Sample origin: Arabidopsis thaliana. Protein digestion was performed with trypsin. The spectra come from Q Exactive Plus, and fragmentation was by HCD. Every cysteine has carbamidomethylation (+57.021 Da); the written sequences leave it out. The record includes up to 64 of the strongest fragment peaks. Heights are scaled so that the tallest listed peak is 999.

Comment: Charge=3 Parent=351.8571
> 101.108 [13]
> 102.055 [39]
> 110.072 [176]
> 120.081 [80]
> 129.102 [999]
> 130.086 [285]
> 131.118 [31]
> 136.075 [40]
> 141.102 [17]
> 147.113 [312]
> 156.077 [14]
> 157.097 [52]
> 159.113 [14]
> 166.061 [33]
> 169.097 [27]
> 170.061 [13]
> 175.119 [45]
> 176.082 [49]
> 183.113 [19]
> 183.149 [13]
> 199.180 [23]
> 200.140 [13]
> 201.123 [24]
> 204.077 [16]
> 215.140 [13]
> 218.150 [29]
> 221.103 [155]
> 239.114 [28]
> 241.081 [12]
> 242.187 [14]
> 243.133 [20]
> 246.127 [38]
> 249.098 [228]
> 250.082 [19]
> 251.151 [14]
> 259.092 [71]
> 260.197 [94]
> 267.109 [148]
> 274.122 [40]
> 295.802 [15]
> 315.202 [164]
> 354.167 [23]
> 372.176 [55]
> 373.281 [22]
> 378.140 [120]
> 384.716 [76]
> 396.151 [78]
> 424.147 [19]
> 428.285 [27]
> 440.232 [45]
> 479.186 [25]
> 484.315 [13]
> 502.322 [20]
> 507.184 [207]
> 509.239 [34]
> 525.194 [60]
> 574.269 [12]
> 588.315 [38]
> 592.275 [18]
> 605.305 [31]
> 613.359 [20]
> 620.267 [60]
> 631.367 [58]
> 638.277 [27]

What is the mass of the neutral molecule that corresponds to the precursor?
It is 1052.549 Da, since (m/z − 1.00728) × 3 gives that value.

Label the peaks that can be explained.
ion	m/z
y1	147.113
y2	260.197
y3	373.281
y4	502.322
y5	631.367
y6++	384.716
b2	157.097
y1-NH3	130.086
y2-H2O	242.187
y4-H2O	484.315
y5-H2O	613.359
y7-H2O++	440.232
a2	129.102
internal EL-CO	215.140
internal EH-CO	239.114
internal EE-H2O	241.081
internal EL	243.133
internal EH-H2O	249.098
internal EE	259.092
internal EH	267.109
internal EEL-H2O	354.167
internal EEL	372.176
internal EHE-H2O	378.140
internal EHE	396.151
internal HEEL	509.239
internal EHEE	525.194
imm(K)	101.108
imm(E)	102.055
imm(H)	110.072

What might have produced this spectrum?
1. GVEHEELLK [very strong]

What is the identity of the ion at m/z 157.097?
The identity of the m/z 157.097 peak is b2: the first 2 residues (GV), charge 1+.

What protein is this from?
Probable mitochondrial-processing peptidase subunit alpha-1, mitochondrial (MPPalpha1, Q9ZU25), residues 264 to 272; it is shared, with other genes numbering 2.

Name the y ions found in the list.
y1, y2, y3, y4, y5 and y6.

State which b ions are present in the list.
b2.